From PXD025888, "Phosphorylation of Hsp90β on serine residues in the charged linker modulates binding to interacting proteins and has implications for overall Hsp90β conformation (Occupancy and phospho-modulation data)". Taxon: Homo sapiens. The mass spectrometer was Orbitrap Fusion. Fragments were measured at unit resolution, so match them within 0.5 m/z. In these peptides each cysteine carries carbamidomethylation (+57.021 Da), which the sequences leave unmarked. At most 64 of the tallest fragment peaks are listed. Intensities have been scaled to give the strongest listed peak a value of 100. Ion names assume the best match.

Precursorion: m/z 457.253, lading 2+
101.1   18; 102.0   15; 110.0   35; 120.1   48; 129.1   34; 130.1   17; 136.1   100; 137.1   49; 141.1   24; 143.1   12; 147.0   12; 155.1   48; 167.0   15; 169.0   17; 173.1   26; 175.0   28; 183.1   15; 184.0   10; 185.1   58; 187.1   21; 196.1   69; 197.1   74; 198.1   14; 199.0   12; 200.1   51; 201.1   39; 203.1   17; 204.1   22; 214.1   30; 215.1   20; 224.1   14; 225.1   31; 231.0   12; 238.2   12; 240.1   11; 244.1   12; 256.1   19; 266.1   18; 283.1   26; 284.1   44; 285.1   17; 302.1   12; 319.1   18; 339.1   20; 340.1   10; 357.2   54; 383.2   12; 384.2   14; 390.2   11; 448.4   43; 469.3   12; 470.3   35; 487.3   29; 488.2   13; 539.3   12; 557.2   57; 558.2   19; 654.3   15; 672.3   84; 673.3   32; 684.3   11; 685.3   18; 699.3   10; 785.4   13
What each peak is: 185.1 y1, 256.1 y2, 357.2 y3, 470.3 y4, 672.3 y6, 785.4 y7, 167.0 y1-H2O, 238.2 y2-H2O, 654.3 y6-H2O, 224.1 b2-H2O, 225.1 b2-NH3, 339.1 b3-H2O, 101.1 a1, 214.1 a2, 539.3 b5-H2O or y5-H2O, 557.2 y5 or b5, 448.4 prec-H2O 2+, 673.3 y6 13C
Assignment: QLDSLTAR[Label:13C(6)15N(4)] (confidence 99%)
Modifications: a heavy SILAC label on R8; Elemental formula: C31[13C]6H66N8[15N]4O14; Theoretical neutral mass: 912.4904 Da; Explained intensity: 33%; From protein: Valine--tRNA ligase, mitochondrial (VARS2, Q5ST30); Position in protein: 1009-1016; Species: Homo sapiens; Precursor neutral mass: 912.491 Da; Residues whose order the peaks leave open: D3-S4